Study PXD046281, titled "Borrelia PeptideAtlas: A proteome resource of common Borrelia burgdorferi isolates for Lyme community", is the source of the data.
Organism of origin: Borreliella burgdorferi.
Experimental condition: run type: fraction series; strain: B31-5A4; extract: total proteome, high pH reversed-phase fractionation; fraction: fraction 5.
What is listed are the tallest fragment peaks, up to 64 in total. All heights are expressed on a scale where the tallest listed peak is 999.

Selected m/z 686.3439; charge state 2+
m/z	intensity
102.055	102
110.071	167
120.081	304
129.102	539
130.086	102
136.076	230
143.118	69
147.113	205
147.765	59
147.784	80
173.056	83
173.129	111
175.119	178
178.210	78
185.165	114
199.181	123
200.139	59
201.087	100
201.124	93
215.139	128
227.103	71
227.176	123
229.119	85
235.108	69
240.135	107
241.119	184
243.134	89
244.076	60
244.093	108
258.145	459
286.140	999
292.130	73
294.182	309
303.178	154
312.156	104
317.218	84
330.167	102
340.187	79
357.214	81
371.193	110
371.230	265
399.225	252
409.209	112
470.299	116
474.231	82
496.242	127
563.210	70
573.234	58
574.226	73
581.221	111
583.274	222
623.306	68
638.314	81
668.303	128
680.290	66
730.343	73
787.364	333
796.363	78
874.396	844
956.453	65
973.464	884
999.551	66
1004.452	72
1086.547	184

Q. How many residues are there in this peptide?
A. It has 13 residues.

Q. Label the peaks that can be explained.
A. immonium F at 120.081, y1-H2O at 129.102, y1-NH3 at 130.086, y1 at 147.113, b2 at 173.056, int(LI-CO) at 199.181, int(LI) at 227.176, int(FS) at 235.108, a3 at 258.145, b3 at 286.140, int(SGF) at 292.130, y2 at 294.182, int(IVSG) at 357.214, a4 at 371.230, b4 at 399.225, y3 at 409.209, y4 at 496.242, y5 at 583.274, y6 at 730.343, y7 at 787.364, y8 at 874.396, y9 at 973.464, y10 at 1086.547

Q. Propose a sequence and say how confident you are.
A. N(+0.98)GLIVSGFSSDFK (0.99)

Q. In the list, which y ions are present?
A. y1, y2, y3, y4, y5, y6, y7, y8, y9 and y10.

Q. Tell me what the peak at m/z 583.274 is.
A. Peak at m/z 583.274, assigned y5: the last 5 residues (SSDFK), charge 1+.

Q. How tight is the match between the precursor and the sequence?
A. That is an error of +1.1 ppm, since the calculated m/z is 686.3432.

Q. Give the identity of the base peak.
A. The peak at m/z 286.140 is b3: the first 3 residues (NGL), charge 1+.